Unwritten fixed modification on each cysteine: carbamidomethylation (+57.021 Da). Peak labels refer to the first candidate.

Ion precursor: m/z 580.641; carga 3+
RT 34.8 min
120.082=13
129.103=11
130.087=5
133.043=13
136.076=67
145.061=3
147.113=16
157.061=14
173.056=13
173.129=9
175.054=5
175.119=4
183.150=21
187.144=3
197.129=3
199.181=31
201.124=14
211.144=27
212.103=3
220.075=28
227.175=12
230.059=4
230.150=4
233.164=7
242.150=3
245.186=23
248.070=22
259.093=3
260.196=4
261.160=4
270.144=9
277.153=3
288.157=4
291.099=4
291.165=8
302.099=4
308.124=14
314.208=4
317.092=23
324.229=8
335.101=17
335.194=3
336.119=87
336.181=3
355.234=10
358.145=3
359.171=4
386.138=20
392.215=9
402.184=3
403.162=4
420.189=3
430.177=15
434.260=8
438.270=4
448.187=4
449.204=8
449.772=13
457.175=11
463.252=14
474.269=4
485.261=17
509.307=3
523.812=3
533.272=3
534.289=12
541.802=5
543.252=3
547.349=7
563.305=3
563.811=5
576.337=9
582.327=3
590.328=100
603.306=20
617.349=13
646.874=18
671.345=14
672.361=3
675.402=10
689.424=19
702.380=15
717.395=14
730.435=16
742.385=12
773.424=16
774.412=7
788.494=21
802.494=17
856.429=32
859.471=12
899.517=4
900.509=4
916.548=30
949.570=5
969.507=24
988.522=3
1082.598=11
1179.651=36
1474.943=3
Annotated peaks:
147.113,y(1)
291.165,y(3)
392.215,y(4)
463.252,y(5)
534.289,y(6)
671.345,y(7)
336.181,y(7)²⁺
742.385,y(8)
856.429,y(9)
969.507,y(10)
485.261,y(10)²⁺
1082.598,y(11)
541.802,y(11)²⁺
1179.651,y(12)
590.328,y(12)²⁺
646.874,y(13)²⁺
248.070,b(2)
335.101,b(3)
448.187,b(4)
129.103,y(1)-H2O
130.087,y(1)-NH3
230.059,b(2)-H2O
317.092,b(3)-H2O
430.177,b(4)-H2O
133.043,a(1)
220.075,a(2)
420.189,a(4)
270.144,SSL-H2O internal
288.157,SSL internal
314.208,SLL internal
324.229,LLP internal
438.270,PLLN internal
509.307,PLLNA internal
Assignment: CSSLLPLLNAHAATSGK
Confidence: 0.99
Also possible: none
Mods: only the fixed ones; Chemical formula: C74H126N22O24S; Calculated mass: 1738.9036 Da; Taxon: Homo sapiens; Measured neutral mass: 1738.901 Da

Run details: This sample is of Homo sapiens origin. Fragmentation by HCD.